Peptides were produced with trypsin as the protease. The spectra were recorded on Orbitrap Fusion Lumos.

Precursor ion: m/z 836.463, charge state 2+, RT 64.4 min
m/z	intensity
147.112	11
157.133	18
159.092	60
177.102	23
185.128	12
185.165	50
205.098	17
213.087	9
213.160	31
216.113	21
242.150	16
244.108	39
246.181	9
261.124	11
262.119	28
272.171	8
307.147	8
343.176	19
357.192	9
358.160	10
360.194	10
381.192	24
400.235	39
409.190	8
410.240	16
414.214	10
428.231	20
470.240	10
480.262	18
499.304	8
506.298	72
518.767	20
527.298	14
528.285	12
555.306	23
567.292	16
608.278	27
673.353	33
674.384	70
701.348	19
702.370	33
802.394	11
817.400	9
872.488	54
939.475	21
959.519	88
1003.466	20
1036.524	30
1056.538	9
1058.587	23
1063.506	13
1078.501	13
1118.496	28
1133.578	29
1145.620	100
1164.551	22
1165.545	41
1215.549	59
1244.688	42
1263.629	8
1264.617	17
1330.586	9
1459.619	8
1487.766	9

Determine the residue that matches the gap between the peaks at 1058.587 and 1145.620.
Observed 87.033, residue mass 87.032, matched to serine (S).

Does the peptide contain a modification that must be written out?
No modifications to list.

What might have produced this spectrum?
{"ALGWVSVSPTPAPYVK": "very strong, 99%"}

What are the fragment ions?
  147.112 y1
  246.181 y2
  506.298 y4
  674.384 y6
  872.488 y8
  959.519 y9
  480.262 y9^2
  1058.587 y10
  1145.620 y11
  1244.688 y12
  185.128 b2
  242.150 b3
  428.231 b4
  527.298 b5
  157.133 a2
  400.235 a4
  499.304 a5
  216.113 int GW-28
  244.108 int GW
  261.124 int PY
  343.176 int GWV
  357.192 int LGW
  360.194 int PYV
  528.285 int PAPYV
  159.092 imm. W

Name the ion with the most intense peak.
m/z 1145.620 is identified as y11, representing the last 11 residues (SVSPTPAPYVK), charge 1+.

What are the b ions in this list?
b2, b3, b4 and b5.